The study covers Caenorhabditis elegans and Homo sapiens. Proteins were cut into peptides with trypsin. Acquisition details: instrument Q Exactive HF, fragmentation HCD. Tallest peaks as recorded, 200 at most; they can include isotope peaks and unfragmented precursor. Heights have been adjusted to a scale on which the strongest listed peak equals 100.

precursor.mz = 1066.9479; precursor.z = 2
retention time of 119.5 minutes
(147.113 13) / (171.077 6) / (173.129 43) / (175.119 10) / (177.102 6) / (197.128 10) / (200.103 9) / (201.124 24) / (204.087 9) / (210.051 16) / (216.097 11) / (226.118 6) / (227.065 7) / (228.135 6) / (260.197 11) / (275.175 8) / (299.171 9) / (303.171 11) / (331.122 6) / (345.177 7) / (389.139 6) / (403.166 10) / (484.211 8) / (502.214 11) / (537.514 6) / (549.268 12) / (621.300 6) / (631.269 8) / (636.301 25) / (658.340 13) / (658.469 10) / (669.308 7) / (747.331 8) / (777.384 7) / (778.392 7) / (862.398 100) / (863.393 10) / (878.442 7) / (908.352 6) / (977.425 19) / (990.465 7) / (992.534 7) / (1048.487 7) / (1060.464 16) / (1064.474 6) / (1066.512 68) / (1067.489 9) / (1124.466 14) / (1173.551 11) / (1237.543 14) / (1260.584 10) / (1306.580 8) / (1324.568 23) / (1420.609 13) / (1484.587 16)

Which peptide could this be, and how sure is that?
SIEDGFC(cam)SLM(ox)DPESC(cam)ELK (99%)

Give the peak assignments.
147.113 (y1), 173.129 (a2), 201.124 (b2), 260.197 (y2), 403.166 (internal C(cam)EL), 502.214 (b5), 549.268 (y4), 631.269 (b6-H2O), 636.301 (y5), 747.331 (y6-H2O), 862.398 (y7), 977.425 (y8), 1060.464 (y9-CH4SO), 1124.466 (y9), 1173.551 (y10-CH4SO), 1237.543 (y10), 1260.584 (y11-CH4SO), 1324.568 (y11), 1420.609 (y12-CH4SO)

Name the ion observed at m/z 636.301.
At m/z 636.301: y5, corresponding to the last 5 residues (SCELK), charge 1+.

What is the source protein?
Eukaryotic translation initiation factor 5A-1 (iff-1, P34563, Caenorhabditis elegans), residues 97 to 114.